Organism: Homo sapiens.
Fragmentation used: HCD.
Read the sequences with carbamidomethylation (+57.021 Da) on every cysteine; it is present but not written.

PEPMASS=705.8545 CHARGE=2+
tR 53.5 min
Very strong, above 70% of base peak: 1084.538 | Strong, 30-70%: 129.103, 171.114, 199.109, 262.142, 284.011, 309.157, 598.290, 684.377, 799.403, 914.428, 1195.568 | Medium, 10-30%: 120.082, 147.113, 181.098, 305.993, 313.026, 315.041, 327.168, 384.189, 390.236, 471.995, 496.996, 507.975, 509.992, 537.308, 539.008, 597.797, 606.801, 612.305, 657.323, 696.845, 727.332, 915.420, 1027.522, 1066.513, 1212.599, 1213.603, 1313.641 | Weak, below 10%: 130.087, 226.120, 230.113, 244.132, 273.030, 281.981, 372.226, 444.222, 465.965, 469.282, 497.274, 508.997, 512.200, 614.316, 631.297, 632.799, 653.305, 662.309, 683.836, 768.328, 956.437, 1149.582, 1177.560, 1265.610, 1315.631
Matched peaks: {"1084.538": "y9", "1195.568": "y10-NH3", "914.428": "y7", "171.114": "a2", "598.290": "y10-NH3²⁺", "199.109": "b2", "309.157": "b3-H2O", "262.142": "y2", "684.377": "y5", "799.403": "y6", "129.103": "y1-H2O", "1313.641": "y11", "657.323": "y11²⁺", "606.801": "y10²⁺", "384.189": "b4", "597.797": "y10-H2O²⁺", "181.098": "b2-H2O", "537.308": "y4", "696.845": "p-H2O²⁺", "390.236": "y3", "1213.603": "y10 isotope", "120.082": "imm. F", "1027.522": "y8", "1212.599": "y10", "327.168": "b3", "147.113": "y1", "612.305": "b6", "727.332": "b7", "230.113": "internal TQ", "372.226": "y3-H2O", "130.087": "y1-NH3", "497.274": "b5", "469.282": "a5", "632.799": "b11²⁺", "244.132": "y2-H2O"}
Sequences that fit:
- PTQGIDDFFKDK, 0.99
Calculated monoisotopic mass: 1409.6827 Da
Precursor mass error: +8.3 ppm
Source protein: Cytochrome P450 4F12 (CYP4F12, Q9HCS2)
Location: 279-290
Precursor neutral mass: 1409.694 Da
Residues whose order the peaks leave open: none